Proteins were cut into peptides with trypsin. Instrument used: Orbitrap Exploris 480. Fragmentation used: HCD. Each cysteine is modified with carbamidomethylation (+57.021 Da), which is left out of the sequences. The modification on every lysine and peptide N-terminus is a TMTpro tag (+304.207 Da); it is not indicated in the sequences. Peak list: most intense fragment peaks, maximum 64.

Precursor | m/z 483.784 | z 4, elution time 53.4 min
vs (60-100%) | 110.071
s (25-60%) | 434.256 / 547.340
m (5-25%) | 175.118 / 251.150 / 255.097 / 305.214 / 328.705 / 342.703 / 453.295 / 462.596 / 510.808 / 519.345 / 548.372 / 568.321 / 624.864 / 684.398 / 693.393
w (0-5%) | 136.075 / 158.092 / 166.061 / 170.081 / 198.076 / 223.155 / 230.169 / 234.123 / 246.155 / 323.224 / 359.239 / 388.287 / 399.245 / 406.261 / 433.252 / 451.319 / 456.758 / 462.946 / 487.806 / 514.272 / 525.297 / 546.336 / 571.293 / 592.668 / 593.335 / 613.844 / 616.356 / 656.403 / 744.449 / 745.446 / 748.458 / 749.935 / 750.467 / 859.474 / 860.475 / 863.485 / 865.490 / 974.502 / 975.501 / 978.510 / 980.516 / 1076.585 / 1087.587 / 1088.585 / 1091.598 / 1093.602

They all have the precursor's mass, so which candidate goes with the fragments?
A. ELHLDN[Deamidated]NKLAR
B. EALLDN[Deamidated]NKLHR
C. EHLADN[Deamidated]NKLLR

Option A: ELHLDN[Deamidated]NKLAR. b and y ion matches: 19 for A, 3 for B and 6 for C.

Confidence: firm, 99%
Ions assigned: H immonium 110.07 | y1-NH3 158.09 | y1 175.12 | int(LH-CO) 223.16 | y2 246.16 | int(LH) 251.15 | whole tag 305.21 | b3(2+) 342.70 | y3 359.24 | b4(2+) 399.25 | a1 406.26 | b1 434.26 | y5(2+) 453.30 | b5(2+) 456.76 | y9(3+) 462.60 | y6(2+) 510.81 | b6(2+) 514.27 | a2 519.35 | b8(3+) 525.30 | b2 547.34 | y7(2+) 568.32 | b7(2+) 571.29 | y8-NH3(2+) 616.36 | y8(2+) 624.86 | a3 656.40 | b3 684.40 | y9(2+) 693.39 | y10(2+) 749.94